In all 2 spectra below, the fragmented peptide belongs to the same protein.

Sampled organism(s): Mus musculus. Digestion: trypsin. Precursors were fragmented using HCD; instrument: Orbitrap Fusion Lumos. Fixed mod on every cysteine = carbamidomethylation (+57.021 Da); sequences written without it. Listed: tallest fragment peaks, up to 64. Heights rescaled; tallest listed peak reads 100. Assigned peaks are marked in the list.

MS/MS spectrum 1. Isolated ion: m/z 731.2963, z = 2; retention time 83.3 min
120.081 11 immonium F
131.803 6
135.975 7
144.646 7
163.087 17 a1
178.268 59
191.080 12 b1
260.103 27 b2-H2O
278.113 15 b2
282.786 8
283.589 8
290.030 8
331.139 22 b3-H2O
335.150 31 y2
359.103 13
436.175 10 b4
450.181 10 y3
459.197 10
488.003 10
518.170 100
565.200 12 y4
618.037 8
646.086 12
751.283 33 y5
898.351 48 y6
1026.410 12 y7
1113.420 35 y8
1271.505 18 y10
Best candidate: (carb)-FSASQFWDDCR [probable, 85%]; else another sequence or form [outside chance, 15%]

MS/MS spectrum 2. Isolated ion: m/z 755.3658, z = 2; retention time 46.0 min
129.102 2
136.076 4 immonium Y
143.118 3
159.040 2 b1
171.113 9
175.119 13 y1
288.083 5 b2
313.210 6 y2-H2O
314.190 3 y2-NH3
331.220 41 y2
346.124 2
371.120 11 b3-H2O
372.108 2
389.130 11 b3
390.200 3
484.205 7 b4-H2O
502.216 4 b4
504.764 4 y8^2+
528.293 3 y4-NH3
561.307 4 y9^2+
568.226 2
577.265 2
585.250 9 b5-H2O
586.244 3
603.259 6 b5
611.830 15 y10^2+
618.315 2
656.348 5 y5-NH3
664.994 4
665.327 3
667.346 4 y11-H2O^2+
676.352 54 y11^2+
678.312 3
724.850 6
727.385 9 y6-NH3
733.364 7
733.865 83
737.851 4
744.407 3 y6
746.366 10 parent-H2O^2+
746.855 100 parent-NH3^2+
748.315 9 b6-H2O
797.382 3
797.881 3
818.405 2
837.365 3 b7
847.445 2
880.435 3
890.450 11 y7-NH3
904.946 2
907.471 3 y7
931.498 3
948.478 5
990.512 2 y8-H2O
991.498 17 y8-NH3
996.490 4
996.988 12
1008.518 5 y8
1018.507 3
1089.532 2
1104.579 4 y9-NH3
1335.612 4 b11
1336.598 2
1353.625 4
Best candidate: (carb)-DETLTYAQVDRR [probable, 90%]

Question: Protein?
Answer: Long-chain fatty acid transport protein 2 (Slc27a2, O35488).

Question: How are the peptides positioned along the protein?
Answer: DETLTYAQVDRR (76-87), FSASQFWDDCR (292-302).

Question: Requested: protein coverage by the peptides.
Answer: Coverage = 23/620 residues = 4%.